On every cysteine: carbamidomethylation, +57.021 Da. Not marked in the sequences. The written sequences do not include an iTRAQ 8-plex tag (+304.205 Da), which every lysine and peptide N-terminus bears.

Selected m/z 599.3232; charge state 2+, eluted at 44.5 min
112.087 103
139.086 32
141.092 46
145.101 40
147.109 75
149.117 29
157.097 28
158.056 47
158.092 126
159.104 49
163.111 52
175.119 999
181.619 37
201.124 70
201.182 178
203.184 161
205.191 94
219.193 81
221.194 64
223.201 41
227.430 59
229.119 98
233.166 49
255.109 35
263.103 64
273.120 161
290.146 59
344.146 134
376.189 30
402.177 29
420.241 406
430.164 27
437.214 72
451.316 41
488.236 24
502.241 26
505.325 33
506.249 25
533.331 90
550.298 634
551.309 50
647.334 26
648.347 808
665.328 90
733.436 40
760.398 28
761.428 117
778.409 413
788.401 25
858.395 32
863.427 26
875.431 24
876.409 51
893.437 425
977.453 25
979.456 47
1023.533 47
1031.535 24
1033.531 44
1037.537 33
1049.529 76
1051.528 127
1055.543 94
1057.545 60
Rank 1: DLDIFDR
Confidence: 99%
Molecular formula: C46[13C]7H84N13[15N]O17
Mass error: -2.1 ppm
Explained intensity: 63%
Bonds covered: 6 of 6
Neutral mass: 1196.632 Da
Order not fixed by the main ion series: none
Fragment matches:
y1: 175.119
b3: 648.347
y4: 550.298
y6: 778.409
b1: 420.241
y2-NH3: 273.120
y1-NH3: 158.092
b4: 761.428
immonium R-NH3: 112.087
internal LD: 229.119
b2: 533.331
y5: 665.328
y3: 437.214
internal LD-CO: 201.124
internal FD: 263.103
y2: 290.146
b6: 1023.533
a4: 733.436
a2: 505.325
internal DIF: 376.189
y6-H2O: 760.398

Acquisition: The sample was sourced from Capra hircus. Sample details: strain: Anhui white goat; material: ovary; itraq mix: prepubertal and pubertal ovaries. Peptides were produced with trypsin as the protease. Acquired on Q Exactive HF.